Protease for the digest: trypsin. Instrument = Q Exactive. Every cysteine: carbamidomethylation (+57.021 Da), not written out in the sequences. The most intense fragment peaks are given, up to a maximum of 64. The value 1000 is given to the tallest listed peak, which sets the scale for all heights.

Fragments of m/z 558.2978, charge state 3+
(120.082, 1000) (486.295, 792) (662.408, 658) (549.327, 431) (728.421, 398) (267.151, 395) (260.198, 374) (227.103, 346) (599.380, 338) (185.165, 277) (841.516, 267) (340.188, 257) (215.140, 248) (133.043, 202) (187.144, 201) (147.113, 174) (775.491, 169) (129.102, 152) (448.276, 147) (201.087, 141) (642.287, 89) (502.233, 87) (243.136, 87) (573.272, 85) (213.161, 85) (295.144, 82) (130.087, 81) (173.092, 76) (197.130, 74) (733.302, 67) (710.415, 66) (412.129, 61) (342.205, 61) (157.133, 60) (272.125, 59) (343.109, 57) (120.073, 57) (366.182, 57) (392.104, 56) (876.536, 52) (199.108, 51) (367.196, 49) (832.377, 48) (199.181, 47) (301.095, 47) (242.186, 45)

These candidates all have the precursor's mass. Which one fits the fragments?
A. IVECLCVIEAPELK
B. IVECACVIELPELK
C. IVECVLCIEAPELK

The answer is B.

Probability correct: 0.99
Fragment assignments: y1-H2O 129.102, y1-NH3 130.087, C(cam) immonium 133.043, y1 147.113, a2 185.165, b2 213.161, y2-H2O 242.186, y2 260.198, int. ELP 340.188, b3 342.205, y4 486.295, b4 502.233, b5 573.272, y5 599.380, y6-H2O 710.415, y6 728.421, b6 733.302, b7 832.377, y7 841.516